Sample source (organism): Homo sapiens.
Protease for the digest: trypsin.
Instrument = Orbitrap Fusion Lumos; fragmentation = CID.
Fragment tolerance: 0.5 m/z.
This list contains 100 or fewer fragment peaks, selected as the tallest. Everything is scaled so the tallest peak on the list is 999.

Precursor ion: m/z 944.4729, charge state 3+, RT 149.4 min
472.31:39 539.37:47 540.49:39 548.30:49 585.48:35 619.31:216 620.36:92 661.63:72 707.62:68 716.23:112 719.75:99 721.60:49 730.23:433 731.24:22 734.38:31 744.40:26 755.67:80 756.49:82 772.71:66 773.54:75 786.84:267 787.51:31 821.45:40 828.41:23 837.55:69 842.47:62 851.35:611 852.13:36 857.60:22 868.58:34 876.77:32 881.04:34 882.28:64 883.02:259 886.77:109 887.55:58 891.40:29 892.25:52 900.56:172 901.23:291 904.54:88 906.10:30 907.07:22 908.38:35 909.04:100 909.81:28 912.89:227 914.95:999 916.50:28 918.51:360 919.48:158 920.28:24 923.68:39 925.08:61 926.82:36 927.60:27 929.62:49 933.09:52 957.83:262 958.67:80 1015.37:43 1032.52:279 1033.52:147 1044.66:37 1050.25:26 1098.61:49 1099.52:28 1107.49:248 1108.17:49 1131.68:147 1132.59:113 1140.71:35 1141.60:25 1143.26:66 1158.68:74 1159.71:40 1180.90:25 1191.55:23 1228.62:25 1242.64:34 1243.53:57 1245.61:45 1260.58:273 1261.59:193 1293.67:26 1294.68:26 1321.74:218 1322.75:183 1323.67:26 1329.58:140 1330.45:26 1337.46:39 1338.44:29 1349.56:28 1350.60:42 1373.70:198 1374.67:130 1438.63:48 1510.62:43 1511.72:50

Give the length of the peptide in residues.
The peptide has 24 residues.

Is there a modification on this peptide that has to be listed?
The answer is yes: a TMT 6/10/11-plex tag on the N-terminus.

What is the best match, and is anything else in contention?
(+229.16)-IEISTIASNYHLEVNPSDAGNSDR
Probability correct: 99%

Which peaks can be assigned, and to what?
472.31 is b2; 548.30 is y5; 585.48 is b3; 619.31 is y6; 620.36 is y6 isotope; 730.23 is b11++; 734.38 is y7; 773.54 is b5; 786.84 is b12++; 821.45 is y8; 837.55 is y15++; 851.35 is b13++; 868.58 is b6-H2O; 900.56 is b14++; 918.51 is y9; 919.48 is y9 isotope; 957.83 is b15++; 1032.52 is y10; 1033.52 is y10 isotope; 1044.66 is b8; 1107.49 is b18++; 1131.68 is y11; 1132.59 is y11 isotope; 1140.71 is b9-H2O; 1141.60 is b9-H2O isotope; 1158.68 is b9; 1159.71 is b9 isotope; 1260.58 is y12; 1261.59 is y12 isotope; 1321.74 is b10; 1322.75 is b10 isotope; 1329.58 is b23++; 1373.70 is y13; 1374.67 is y13 isotope

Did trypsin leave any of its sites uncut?
The peptide contains none.

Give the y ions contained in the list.
y5, y6, y7, y8, y9, y10, y11, y12, y13 and y15.

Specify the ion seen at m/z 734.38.
The peak at m/z 734.38 comes from y7, that is, the last 7 residues (DAGNSDR), charge 1+.

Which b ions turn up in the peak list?
b2, b3, b5, b8, b9, b10, b11, b12, b13, b14, b15, b18 and b23.